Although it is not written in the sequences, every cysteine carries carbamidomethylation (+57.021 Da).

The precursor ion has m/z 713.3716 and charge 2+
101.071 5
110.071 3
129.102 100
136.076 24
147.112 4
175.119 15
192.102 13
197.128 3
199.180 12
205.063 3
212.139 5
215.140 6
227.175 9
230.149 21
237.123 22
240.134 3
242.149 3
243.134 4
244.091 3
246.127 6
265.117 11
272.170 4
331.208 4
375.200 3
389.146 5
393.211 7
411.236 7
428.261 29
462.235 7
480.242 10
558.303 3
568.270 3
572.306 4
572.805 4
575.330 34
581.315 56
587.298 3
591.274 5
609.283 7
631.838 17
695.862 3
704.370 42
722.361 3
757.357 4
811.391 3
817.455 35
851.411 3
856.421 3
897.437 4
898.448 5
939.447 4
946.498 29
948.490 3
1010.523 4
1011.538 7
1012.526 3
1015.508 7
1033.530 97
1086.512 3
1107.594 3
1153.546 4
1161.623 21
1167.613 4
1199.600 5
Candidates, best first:
- YTKSELEFPGVR	99%
Molecular formula: C65H100N16O20
Calculated mass: 1424.7300 Da
Explained intensity: 69%
Bond coverage: 10 of 11
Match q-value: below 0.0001
Observed mass: 1424.729 Da
Peak annotations: 1033.530 (y9); 581.315 (y10 2+); 704.370 (y6); 817.455 (y7); 575.330 (y5); 428.261 (y4); 946.498 (y8); 136.076 (Y immonium); 237.123 (a2); 230.149 (int(TK)); 1161.623 (y10); 631.838 (y11 2+); 175.119 (y1); 265.117 (b2); 480.242 (b4); 1015.508 (y9-H2O); 393.211 (b3); 462.235 (b4-H2O); 609.283 (b5); 411.236 (y4-NH3); 215.140 (int(EL-CO)); 212.139 (int(TK-H2O)); 591.274 (b5-H2O); 572.805 (y10-NH3 2+); 243.134 (int(EL)); 572.306 (y10-H2O 2+); 331.208 (y3); 851.411 (b7); 568.270 (b10-NH3 2+); 375.200 (b3-H2O); 558.303 (y5-NH3); 722.361 (b6)
Further peaks fit a co-eluting peptide: CLDVQYDTTGVR, charge 2, m/z 713.84; its peaks: 389.146 (b3); 811.391 (y7); 939.447 (y8); 1153.546 (y10)

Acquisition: The sample was taken from Nasonia vitripennis. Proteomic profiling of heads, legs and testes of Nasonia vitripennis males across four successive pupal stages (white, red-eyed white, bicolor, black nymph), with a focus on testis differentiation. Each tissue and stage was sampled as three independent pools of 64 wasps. Protease for the digest: trypsin. Spectrometer: Q Exactive HF.